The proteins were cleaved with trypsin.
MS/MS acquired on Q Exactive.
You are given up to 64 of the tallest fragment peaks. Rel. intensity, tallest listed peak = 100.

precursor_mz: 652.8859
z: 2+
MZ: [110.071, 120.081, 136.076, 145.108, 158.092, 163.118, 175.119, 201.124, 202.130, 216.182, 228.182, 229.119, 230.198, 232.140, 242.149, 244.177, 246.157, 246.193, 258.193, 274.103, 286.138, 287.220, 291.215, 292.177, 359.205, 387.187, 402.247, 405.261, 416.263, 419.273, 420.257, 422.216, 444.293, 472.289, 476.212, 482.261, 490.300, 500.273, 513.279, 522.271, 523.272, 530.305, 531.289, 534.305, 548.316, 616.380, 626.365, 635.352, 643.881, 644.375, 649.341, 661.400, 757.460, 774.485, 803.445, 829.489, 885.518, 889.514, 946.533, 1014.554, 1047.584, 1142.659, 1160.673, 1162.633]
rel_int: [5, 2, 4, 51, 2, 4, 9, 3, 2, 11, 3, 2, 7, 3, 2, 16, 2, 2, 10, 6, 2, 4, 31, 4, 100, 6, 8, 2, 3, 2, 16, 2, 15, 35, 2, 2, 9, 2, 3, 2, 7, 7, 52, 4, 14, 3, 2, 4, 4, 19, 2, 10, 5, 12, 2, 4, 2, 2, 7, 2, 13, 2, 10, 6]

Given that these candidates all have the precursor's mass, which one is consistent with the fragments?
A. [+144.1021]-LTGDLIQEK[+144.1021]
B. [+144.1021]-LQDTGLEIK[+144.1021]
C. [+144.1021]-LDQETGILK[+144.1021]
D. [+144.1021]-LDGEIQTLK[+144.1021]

Choice A ([+144.1021]-LTGDLIQEK[+144.1021]). How many b and y ions match? 15 for A, 4 for B, 4 for C and 4 for D.

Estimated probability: 99%
Fragment ions: 145.108 (intact tag) | 230.198 (a1) | 258.193 (b1) | 274.103 (internal TGD) | 286.138 (internal GDL) | 291.215 (y1) | 387.187 (internal TGDL) | 402.247 (y2-H2O) | 416.263 (b3) | 420.257 (y2) | 513.279 (b4-H2O) | 530.305 (y3-H2O) | 531.289 (b4) | 548.316 (y3) | 616.380 (a5) | 626.365 (b5-H2O) | 643.881 (prec-H2O++) | 644.375 (b5) | 661.400 (y4) | 757.460 (b6) | 774.485 (y5) | 885.518 (b7) | 889.514 (y6) | 946.533 (y7) | 1014.554 (b8) | 1047.584 (y8)